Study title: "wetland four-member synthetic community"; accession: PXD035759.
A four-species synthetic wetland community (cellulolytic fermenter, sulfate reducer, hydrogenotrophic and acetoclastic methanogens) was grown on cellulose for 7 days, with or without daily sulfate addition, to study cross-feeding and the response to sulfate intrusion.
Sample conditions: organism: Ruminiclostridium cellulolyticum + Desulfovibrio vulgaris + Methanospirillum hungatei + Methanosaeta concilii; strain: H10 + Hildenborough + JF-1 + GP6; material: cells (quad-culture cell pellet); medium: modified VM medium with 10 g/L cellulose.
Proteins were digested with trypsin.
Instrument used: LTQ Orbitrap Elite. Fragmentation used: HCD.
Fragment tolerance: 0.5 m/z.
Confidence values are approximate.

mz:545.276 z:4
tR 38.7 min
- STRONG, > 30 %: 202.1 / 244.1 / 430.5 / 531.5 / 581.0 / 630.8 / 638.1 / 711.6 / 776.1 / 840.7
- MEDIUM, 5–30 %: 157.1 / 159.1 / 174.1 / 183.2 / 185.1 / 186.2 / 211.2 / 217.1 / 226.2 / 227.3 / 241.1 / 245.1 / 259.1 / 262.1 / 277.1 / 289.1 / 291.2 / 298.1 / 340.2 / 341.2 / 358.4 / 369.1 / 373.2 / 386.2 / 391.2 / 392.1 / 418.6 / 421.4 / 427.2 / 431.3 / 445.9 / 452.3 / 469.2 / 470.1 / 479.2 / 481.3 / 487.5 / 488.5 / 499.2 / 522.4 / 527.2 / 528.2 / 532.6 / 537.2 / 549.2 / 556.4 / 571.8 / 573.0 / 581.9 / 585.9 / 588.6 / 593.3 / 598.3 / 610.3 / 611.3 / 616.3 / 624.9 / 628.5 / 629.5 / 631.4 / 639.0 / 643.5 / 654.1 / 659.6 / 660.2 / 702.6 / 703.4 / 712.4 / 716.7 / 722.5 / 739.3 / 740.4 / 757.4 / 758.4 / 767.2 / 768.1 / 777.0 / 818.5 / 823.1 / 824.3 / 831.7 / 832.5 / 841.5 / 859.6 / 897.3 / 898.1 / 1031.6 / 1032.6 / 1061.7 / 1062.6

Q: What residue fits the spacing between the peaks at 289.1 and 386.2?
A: The observed gap, 97.1, agrees with the residue mass of proline (P), 97.1.

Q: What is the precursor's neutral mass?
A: Neutral mass = 4 × (m/z − 1.00728) = 2177.075 Da.

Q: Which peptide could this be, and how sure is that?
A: SNSPIEEFNVSDSRPKFPK (prob. 99%)

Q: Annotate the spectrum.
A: a2 at 174.1, b2 at 202.1, y2-H2O at 226.2, y2 at 244.1, b3 at 289.1, b4-NH3 at 369.1, y3-H2O at 373.2, b4 at 386.2, y3 at 391.2, y7^2 at 430.5, b5 at 499.2, y9^2 at 531.5, y10^2 at 581.0, b6-H2O at 610.3, b6-NH3 at 611.3, y5 at 616.3, y16^3 at 630.8, y11^2 at 638.1, b12^2 at 660.2, y12^2 at 711.6, b7-H2O at 739.3, b7 at 757.4, b7 isotope at 758.4, y13^2 at 776.1, y14^2 at 840.7, y7 at 859.6, y15^2 at 897.3, y9 at 1061.7, y9 isotope at 1062.6